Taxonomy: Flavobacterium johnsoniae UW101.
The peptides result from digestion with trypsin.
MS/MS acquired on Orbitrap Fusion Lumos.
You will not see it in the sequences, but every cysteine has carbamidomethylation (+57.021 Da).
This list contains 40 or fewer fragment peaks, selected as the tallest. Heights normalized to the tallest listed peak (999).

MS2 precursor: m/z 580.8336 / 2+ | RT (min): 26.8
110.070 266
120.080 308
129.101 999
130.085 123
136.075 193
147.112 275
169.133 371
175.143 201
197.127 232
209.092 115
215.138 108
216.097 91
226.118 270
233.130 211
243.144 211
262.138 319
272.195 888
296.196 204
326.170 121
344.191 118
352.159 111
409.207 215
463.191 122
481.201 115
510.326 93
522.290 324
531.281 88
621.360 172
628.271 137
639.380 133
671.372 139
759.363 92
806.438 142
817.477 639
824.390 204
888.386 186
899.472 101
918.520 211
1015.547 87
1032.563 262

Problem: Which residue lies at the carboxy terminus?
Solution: Lysine, K.

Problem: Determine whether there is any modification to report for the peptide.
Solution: Nope.

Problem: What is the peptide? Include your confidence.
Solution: KNTPVVLFDK [99%]

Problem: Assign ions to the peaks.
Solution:
y(1)	147.112
y(2)	262.138
y(3)	409.207
y(4)	522.290
y(5)	621.360
y(7)	817.477
y(8)	918.520
y(9)	1032.563
b(2)	243.144
b(3)	344.191
b(6)	639.380
y(1)-H2O	129.101
y(1)-NH3	130.085
y(9)-NH3	1015.547
b(2)-NH3	226.118
int. PVV	296.196
int. PVVLFD	671.372
imm F	120.080

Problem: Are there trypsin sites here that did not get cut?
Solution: 1 missed: after K1.

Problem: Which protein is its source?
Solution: Transcriptional regulator, LacI family (Fjoh_1259, A5FKI5), residues 141 to 150.